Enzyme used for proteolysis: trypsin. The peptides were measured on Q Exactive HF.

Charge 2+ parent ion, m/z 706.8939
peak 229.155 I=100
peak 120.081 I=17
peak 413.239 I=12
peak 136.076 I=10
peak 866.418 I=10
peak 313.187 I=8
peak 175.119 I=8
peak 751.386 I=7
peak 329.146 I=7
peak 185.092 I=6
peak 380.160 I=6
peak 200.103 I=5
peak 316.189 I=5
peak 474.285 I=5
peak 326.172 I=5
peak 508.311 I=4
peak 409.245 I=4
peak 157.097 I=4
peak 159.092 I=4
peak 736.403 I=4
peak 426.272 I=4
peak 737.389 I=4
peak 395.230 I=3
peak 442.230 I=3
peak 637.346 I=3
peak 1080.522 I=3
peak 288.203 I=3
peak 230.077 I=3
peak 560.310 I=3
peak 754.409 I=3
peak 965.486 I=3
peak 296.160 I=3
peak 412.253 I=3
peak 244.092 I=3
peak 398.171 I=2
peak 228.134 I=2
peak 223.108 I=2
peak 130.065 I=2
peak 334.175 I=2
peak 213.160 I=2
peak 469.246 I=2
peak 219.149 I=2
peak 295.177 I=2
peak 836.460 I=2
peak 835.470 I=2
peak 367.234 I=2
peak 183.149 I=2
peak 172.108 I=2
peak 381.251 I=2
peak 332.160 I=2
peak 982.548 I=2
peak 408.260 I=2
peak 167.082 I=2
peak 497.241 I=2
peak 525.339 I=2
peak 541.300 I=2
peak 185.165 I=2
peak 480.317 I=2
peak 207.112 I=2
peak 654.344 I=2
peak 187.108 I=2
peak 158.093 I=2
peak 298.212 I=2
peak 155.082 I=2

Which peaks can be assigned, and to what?
229.16 y2, 316.19 y3, 413.24 y4, 560.31 y5, 200.10 b2, 313.19 b3, 426.27 b4, 525.34 b5, 754.41 b7, 395.23 y4-18, 295.18 b3-18, 296.16 b3-17, 408.26 b4-18, 409.25 b4-17, 508.31 b5-17, 736.40 b7-18, 737.39 b7-17, 835.47 b8-18, 836.46 b8-17, 172.11 a2, 157.10 int(PS-28), 167.08 int(PS-18), 185.09 int(PS), 185.17 int(LV-28), 213.16 int(LV), 230.08 int(ND), 298.21 int(AIL), 329.15 int(VND), 332.16 int(FPS), 442.23 int(LVND), 120.08 imm. F

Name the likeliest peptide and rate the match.
QAILVNDVFPSPL
Probability correct: 99%

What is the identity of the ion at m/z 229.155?
m/z 229.155 is y2: the last 2 residues (PL), charge 1+.

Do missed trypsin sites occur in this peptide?
There are none.